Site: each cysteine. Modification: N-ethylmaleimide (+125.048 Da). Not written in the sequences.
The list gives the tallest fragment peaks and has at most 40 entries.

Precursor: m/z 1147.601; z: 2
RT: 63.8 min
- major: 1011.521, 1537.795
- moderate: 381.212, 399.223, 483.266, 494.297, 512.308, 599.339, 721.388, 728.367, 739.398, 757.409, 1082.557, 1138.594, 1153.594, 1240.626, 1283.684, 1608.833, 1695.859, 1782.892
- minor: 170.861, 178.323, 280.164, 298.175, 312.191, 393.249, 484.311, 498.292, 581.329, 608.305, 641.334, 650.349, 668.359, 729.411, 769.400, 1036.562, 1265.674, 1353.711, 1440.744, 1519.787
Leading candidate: TPLSISSAPSLSAAPSVSSAPNPR
Confidence in the match: high
Modifications: none | Elemental formula: C98H164N28O35 | Intensity explained: 94% | Backbone bonds with an ion: 15 of 23 | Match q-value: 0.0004 | Protein match: FGENESH: predicted gene_3.601 protein (FGENESH: predicted gene_3.601, A0A0K3C9A0) | Precursor neutral mass: 2293.187 Da
Explained peaks: 280.164 (PLS-18 internal), 298.175 (PLS internal), 312.191 (b3), 381.212 (b4-18), 399.223 (b4), 483.266 (y4), 484.311 (a5), 494.297 (b5-18), 498.292 (PLSIS internal), 512.308 (b5), 581.329 (b6-18), 599.339 (b6), 641.334 (y6), 668.359 (b7-18), 728.367 (y7), 729.411 (a8), 739.398 (b8-18), 757.409 (b8), 769.400 (y16^2+), 1011.521 (y10), 1036.562 (b11-18), 1082.557 (y11), 1138.594 (prec-18^2+), 1153.594 (y12), 1240.626 (y13), 1265.674 (b14-18), 1283.684 (b14), 1353.711 (y14), 1440.744 (y15), 1519.787 (y16-18), 1537.795 (y16), 1608.833 (y17), 1695.859 (y18), 1782.892 (y19)

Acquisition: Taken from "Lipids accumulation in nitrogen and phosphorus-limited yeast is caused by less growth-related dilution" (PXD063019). Organisms in this study: Yarrowia lipolytica and Rhodotorula toruloides. The sample: strain: IFO0880; material: cells; method: label-free data-dependent acquisition, Orbitrap Fusion Lumos. The proteins had been digested by trypsin. Fragmentation method: HCD.